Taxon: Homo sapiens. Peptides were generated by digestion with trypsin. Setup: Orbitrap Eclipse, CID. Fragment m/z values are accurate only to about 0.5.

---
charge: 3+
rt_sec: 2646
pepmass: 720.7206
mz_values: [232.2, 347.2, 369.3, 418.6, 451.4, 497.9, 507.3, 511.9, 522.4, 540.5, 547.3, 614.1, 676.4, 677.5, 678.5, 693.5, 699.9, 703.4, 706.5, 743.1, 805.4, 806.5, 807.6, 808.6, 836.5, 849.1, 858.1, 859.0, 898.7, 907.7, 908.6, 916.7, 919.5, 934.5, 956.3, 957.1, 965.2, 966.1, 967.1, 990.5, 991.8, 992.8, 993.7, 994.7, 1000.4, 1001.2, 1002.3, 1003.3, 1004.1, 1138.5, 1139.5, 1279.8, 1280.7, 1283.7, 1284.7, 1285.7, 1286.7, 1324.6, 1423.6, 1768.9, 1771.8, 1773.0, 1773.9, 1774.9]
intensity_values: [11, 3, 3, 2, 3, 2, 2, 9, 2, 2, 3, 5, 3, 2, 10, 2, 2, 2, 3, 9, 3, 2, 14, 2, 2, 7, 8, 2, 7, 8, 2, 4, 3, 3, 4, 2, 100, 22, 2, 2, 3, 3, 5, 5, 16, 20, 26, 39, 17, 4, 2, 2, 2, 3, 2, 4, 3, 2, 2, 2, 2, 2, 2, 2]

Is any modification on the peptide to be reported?
Yes. Modification list: a TMTpro tag on the N-terminus and a TMTpro tag on K1.

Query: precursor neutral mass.
2159.140 Da; that is (m/z − 1.00728) times 3.

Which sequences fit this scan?
[TMTpro]-K[TMTpro]VGEGFEEETVDGR, probability 99%

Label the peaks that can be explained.
* 232.2 = y2
* 347.2 = y3
* 369.3 = b1²⁺
* 511.9 = b4²⁺
* 540.5 = b5²⁺
* 547.3 = y5
* 614.1 = b6²⁺
* 676.4 = y6
* 677.5 = y6 13C
* 678.5 = b7²⁺
* 703.4 = y13-H2O²⁺
* 743.1 = b8²⁺
* 805.4 = y7
* 807.6 = b9²⁺
* 836.5 = b2
* 849.1 = b10-H2O²⁺
* 858.1 = b10²⁺
* 898.7 = b11-H2O²⁺
* 907.7 = b11²⁺
* 934.5 = y8
* 956.3 = b12-H2O²⁺
* 965.2 = b12²⁺
* 993.7 = b13²⁺
* 1138.5 = y10
* 1139.5 = y10 13C
* 1324.6 = y12
* 1423.6 = y13

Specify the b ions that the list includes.
b1, b2, b4, b5, b6, b7, b8, b9, b10, b11, b12 and b13.